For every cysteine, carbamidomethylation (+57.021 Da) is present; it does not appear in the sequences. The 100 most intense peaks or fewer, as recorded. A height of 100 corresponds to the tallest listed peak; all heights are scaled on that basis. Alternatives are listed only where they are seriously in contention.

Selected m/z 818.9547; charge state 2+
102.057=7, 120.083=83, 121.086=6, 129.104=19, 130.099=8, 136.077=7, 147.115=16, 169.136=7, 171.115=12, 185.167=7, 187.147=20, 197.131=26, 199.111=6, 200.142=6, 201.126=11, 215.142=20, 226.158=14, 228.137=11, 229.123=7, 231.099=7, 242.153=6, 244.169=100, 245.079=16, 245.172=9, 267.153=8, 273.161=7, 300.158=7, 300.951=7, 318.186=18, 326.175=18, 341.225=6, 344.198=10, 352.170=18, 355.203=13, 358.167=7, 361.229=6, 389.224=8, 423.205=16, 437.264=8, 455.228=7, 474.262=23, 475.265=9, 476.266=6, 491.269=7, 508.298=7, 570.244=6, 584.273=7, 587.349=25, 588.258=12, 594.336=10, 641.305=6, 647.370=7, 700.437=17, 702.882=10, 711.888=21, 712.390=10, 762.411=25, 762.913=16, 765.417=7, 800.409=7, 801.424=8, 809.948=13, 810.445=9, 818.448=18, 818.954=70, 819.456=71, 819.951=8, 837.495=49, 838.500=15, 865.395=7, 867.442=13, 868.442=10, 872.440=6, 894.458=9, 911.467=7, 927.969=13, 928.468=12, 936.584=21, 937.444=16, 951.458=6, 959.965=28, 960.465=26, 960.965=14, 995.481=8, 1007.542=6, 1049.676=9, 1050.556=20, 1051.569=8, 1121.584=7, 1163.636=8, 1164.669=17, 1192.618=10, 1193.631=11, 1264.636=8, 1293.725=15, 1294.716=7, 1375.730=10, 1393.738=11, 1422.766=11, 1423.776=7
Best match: LTEEDLVHILTEPK
Match probability: 99%
Modifications: none | Elemental formula: C73H121N17O25 | Monoisotopic mass: 1635.8720 Da | Mass error: +14.0 ppm | Matched intensity: 58% | Cleavages seen: 11 of 13 | Source protein: ATP-dependent Clp protease ATP-binding subunit ClpX (clpX, A0AAW9K002) | Protein positions: 311-324 | Protein's organism: Carnobacterium maltaromaticum | Neutral mass: 1635.895 Da
Annotation: 244.169 (y2), 819.456 (parent(2+) isotope), 818.954 (parent(2+)), 837.495 (y7), 197.131 (b2-H2O), 762.411 (y13(2+)), 587.349 (y5), 474.262 (y4), 711.888 (y12(2+)), 1050.556 (b9), 187.147 (a2), 215.142 (b2), 129.104 (y1-H2O), 326.175 (b3-H2O), 700.437 (y6), 1164.669 (y10), 245.079 (internal ED), 762.913 (y13(2+) isotope), 147.115 (y1), 838.500 (y7 isotope), 1293.725 (y11), 226.158 (y2-H2O), 355.203 (y3-H2O), 809.948 (parent-H2O(2+)), 588.258 (b5), 201.126 (internal DL-CO), 1422.766 (y12), 1393.738 (b12), 712.390 (y12(2+) isotope), 702.882 (y12-H2O(2+)), 1375.730 (b12-H2O), 475.265 (y4 isotope), 810.445 (parent-H2O(2+) isotope), 245.172 (y2 isotope), 1051.569 (b9 isotope), 819.951 (parent(2+) 2nd isotope), 1163.636 (b10), 231.099 (internal TE), 1423.776 (y12 isotope), 358.167 (internal EDL), 647.370 (y11(2+)), 229.123 (internal DL), 800.409 (b7), 102.057 (immonium E), 570.244 (b5-H2O)

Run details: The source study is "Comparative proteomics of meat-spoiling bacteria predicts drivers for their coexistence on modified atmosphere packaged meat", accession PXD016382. Proteins were digested with trypsin. Instrument used: Q Exactive HF-X. Fragmentation used: HCD.